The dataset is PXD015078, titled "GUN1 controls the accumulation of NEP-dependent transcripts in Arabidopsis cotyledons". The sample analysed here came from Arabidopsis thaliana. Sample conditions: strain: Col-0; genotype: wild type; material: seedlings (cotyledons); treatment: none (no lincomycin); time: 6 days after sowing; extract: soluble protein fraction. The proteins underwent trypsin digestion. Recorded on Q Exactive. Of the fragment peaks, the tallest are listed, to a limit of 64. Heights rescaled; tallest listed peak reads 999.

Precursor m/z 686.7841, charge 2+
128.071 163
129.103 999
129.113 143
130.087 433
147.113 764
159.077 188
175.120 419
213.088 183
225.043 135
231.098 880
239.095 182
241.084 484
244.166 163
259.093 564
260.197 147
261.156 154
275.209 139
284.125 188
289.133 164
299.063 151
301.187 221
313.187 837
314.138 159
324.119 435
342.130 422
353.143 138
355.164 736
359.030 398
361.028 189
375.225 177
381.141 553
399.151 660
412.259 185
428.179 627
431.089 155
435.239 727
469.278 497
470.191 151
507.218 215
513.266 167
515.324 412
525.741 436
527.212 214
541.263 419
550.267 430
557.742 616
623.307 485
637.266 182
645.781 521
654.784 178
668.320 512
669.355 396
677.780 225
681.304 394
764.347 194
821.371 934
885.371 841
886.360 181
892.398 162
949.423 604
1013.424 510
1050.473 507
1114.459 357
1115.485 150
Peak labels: {"129.103": "y1-H2O", "821.371": "y7-CH4SO", "231.098": "a2", "885.371": "y7", "147.113": "y1", "435.239": "y3", "399.151": "b4-H2O", "557.742": "y10^2+", "949.423": "y9-CH4SO", "259.093": "b2", "1013.424": "y9", "1050.473": "y10-CH4SO", "241.084": "b2-H2O", "525.741": "y10-CH4SO^2+", "130.087": "y1-NH3", "550.267": "y4", "342.130": "b3-H2O", "681.304": "y5", "1114.459": "y10", "677.780": "parent-H2O^2+", "507.218": "y9^2+", "527.212": "b6-H2O", "764.347": "y6-CH4SO", "654.784": "parent-CH4SO^2+", "892.398": "y8-CH4SO", "470.191": "b5-H2O", "275.209": "y2"}
Top candidate: EETGAGM(ox)MDC(cam)KK
Confidence: 0.80
Other candidates: EETGAGMM(ox)DC(cam)KK, probability 0.20